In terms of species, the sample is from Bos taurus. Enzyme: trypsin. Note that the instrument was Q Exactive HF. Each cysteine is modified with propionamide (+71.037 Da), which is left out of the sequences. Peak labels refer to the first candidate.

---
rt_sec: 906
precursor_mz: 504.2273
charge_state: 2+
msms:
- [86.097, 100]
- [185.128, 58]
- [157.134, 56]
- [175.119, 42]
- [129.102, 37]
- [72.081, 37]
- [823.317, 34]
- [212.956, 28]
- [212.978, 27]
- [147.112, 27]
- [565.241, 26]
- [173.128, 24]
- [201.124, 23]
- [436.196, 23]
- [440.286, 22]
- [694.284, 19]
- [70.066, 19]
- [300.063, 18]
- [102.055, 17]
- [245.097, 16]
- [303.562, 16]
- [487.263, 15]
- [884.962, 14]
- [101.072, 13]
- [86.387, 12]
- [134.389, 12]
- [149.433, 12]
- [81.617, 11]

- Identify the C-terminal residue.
  R, that is, arginine.

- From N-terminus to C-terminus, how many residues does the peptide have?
  Length: 8 residues.

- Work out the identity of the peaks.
  86.097 → L/I immonium
102.055 → E immonium
157.134 → a2+
175.119 → y1+
185.128 → b2+
436.196 → y3+
565.241 → y4+
694.284 → y5+
823.317 → y6+

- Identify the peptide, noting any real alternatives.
  LAEEESCR
Chance of being right: 0.99

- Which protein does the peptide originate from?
  Golgi apparatus protein 1 (GLG1, A0AAA9SE43), residues 118 to 125.

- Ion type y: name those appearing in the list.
  y1, y3, y4, y5 and y6.

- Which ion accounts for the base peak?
  Ion L/I immonium is the peak at m/z 86.097: the immonium ion of leucine or isoleucine.